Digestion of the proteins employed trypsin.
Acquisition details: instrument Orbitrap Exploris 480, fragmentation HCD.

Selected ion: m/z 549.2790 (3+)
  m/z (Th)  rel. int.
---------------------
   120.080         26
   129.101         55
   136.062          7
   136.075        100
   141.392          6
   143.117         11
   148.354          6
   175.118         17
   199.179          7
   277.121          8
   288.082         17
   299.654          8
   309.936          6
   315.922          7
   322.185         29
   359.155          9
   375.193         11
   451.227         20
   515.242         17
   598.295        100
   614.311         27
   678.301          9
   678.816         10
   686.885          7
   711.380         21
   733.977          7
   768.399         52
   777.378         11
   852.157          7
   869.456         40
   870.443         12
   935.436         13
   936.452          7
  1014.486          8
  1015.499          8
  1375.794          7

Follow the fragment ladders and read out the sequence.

The precursor is at m/z 549.2790, its charge is 3+, and its neutral mass is 1644.815 Da.

Beginning at water plus a proton (19.018), read the y ions from the C-terminus:
y1 175.118: +156.100 = R
y2 322.185: +147.067 = F
y3 451.227: +129.042 = E
y4 598.295: +147.068 = F
y5 711.380: +113.085 = L/I
y6 768.399: +57.019 = G
y7 869.456: +101.057 = T
MH+ minus the last y ion: 776.37 = an open gap

With a proton (1.007) as the starting point, the b ladder from the N-terminus reads:
b ion 515.242: +514.235 = an open gap
b ion 614.311: +99.069 = V
b ion 777.378: +163.067 = Y
b ion 935.436: +158.058 = a gap (could be A + S, or G + T, in either order)

Partial sequence: <514.235>VYTGLFEFR. Mass does not tell L from I, so L stands for either.

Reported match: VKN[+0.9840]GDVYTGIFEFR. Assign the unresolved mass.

514.235 Da is VKN[+0.9840]GD, whose residues add up to 514.239.
Calculated mass 1644.815 Da; observed 1644.815 Da.

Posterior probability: 90%
Fragment assignments:
120.080  immonium F
136.075  immonium Y
175.118  y1+
288.082  int N[+0.9840]GD
299.654  y4++
322.185  y2+
451.227  y3+
515.242  b5+
598.295  y4+
614.311  b6+
711.380  y5+
768.399  y6+
777.378  b7+
869.456  y7+
935.436  b9+